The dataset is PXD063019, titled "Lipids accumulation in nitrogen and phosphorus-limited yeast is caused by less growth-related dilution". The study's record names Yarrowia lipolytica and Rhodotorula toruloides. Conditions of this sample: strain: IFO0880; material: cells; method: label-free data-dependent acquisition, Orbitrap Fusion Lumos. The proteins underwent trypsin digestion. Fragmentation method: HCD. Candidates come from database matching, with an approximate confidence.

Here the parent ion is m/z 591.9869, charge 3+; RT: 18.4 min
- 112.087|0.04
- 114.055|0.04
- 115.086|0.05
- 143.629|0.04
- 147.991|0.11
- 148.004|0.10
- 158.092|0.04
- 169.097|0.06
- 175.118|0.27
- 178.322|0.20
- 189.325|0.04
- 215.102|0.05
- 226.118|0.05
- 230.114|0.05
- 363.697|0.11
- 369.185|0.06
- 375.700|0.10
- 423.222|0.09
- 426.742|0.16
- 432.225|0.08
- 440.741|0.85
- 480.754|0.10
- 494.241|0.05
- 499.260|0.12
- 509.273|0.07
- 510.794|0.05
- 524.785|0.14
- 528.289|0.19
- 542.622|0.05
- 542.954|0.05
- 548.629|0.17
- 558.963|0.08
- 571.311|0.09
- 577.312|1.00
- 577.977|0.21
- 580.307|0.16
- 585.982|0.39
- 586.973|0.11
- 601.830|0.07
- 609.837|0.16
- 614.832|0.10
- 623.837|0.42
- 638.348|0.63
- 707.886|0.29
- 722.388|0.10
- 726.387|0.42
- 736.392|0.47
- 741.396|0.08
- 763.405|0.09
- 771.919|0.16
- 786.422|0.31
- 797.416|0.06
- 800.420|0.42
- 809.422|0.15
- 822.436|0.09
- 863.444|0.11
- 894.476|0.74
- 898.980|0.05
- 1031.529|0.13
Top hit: [Acetyl]-ATQRPQRPAPTPQQR
Chance of being right: 0.99
Elemental formula: C74H124N28O23 | Backbone bonds with an ion: 9 of 14
Peak annotations: [(112.087, "imm R-17"), (114.055, "b1"), (158.092, "y1-17"), (169.097, "int(PA)"), (175.118, "y1"), (215.102, "b2"), (226.118, "int(PQ)"), (230.114, "int(TQ)"), (363.697, "y6^2"), (432.225, "b7-17^2"), (440.741, "b7^2"), (480.754, "b8-17^2"), (499.260, "b4"), (524.785, "b9^2"), (528.289, "y4"), (585.982, "parent-18^3"), (614.832, "b11-18^2"), (623.837, "b11^2"), (638.348, "y11^2"), (707.886, "y12-17^2"), (726.387, "y6"), (736.392, "b13^2"), (771.919, "y13-17^2"), (797.416, "y7"), (800.420, "b14^2"), (822.436, "y14-17^2"), (863.444, "b7-17"), (894.476, "y8"), (1031.529, "b9-17")]